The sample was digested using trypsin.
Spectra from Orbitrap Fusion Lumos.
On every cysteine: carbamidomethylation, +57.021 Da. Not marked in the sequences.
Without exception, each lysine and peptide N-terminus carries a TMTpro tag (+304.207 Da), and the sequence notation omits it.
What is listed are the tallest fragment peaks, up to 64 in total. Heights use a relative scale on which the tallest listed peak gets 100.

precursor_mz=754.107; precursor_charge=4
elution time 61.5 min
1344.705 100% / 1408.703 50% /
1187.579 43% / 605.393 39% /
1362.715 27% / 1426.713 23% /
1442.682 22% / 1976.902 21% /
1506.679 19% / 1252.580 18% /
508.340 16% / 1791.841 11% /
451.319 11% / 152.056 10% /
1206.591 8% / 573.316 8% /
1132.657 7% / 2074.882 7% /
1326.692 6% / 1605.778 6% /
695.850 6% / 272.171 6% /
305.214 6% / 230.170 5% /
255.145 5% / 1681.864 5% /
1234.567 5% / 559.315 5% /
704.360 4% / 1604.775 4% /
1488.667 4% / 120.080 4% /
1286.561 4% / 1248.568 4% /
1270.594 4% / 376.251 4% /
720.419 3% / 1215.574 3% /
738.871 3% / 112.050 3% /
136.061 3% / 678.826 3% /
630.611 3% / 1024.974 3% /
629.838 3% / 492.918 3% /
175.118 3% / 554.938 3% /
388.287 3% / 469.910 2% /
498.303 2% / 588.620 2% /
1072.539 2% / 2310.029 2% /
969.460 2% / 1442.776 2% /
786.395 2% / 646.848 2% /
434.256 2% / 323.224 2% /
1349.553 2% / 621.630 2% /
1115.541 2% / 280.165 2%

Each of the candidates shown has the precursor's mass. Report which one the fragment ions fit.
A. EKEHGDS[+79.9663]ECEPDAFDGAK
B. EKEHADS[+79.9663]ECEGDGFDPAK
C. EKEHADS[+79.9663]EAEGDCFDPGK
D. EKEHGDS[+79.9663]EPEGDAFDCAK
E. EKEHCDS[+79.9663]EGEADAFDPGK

Pick E, EKEHCDS[+79.9663]EGEADAFDPGK. Matched ions (b and y): 5 for A, 4 for B, 7 for C, 5 for D and 11 for E.

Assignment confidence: 0.99
Fragment ions:
* 120.080 = immonium F
* 305.214 = whole tag
* 434.256 = b1
* 451.319 = y1
* 469.910 = b6³⁺
* 498.303 = b3²⁺
* 508.340 = y2
* 605.393 = y3
* 630.611 = b10³⁺
* 646.848 = b5²⁺
* 695.850 = b6-NH3²⁺
* 704.360 = b6²⁺
* 720.419 = y4
* 738.871 = b7-H3PO4²⁺
* 1024.974 = b13-H3PO4²⁺
* 1132.657 = b4
* 1605.778 = b8-H3PO4
* 1791.841 = b10-H3PO4